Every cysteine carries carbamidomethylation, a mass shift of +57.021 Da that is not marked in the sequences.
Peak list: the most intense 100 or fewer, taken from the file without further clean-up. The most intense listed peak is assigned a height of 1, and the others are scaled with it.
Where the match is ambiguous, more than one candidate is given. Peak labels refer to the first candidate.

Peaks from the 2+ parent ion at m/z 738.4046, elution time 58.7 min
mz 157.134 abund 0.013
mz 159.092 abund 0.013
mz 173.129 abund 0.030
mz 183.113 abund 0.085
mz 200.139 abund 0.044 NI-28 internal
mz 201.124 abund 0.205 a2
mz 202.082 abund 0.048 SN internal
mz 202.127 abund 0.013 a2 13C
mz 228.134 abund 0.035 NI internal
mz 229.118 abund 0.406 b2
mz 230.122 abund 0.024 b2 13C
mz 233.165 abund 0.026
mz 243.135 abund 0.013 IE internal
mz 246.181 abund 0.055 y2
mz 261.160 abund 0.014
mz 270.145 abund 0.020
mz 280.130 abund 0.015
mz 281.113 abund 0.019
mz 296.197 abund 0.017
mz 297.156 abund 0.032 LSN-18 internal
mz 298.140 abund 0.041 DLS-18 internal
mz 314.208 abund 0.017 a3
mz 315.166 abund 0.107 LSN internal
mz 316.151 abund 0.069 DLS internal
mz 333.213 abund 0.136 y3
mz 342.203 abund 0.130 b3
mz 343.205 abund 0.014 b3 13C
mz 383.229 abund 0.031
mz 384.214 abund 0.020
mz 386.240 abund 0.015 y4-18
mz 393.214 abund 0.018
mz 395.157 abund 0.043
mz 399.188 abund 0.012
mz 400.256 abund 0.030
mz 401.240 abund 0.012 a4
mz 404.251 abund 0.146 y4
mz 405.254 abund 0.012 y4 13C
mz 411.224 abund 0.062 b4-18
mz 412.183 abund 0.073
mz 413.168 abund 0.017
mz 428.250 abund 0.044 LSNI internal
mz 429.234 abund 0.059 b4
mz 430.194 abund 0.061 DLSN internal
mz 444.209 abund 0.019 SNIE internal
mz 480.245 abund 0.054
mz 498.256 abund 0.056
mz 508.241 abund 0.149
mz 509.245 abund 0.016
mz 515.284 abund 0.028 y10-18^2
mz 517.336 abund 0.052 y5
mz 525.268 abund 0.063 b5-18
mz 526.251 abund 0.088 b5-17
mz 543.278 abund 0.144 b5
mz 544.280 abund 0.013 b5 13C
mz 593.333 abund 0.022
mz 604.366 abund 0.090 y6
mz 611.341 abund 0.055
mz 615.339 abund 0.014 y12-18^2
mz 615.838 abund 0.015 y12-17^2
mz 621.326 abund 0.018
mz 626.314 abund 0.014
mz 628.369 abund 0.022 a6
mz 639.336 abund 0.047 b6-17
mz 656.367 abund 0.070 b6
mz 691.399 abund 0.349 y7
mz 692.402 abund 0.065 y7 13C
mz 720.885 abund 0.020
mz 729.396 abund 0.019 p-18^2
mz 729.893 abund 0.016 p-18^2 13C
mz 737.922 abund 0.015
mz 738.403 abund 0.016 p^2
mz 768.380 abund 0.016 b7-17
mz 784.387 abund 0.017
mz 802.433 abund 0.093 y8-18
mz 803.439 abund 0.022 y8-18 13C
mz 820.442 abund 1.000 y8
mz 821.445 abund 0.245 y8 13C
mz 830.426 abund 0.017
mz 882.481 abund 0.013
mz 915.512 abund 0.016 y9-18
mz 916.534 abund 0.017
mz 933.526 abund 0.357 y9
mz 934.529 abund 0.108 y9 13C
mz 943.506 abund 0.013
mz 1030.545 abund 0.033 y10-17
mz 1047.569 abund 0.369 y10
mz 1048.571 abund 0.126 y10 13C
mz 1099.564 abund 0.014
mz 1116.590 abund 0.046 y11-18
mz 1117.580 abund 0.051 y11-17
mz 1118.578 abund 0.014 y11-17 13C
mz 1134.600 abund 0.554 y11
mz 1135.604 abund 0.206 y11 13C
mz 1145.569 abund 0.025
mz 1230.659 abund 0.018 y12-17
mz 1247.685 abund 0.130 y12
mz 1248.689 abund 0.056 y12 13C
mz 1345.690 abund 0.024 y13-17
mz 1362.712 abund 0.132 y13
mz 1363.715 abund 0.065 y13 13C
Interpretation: IDLSNIESSIASVK
Match probability: 99%
Lower-ranked matches: -
Monoisotopic mass: 1474.7879 Da
Explained intensity: 87%
Cleavages seen: 12 of 13
Measured neutral mass: 1474.795 Da
Order not fixed by the main ion series: V13-K14

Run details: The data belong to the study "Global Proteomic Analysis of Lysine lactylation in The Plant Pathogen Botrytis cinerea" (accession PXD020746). Recorded for this sample: organism: Botrytis cinerea; strain: B05.10; material: mycelium; genotype: wild type; medium: YEPD; extract: anti-lactyllysine enriched tryptic peptides. The digest was prepared with trypsin. Acquired on Q Exactive HF with HCD.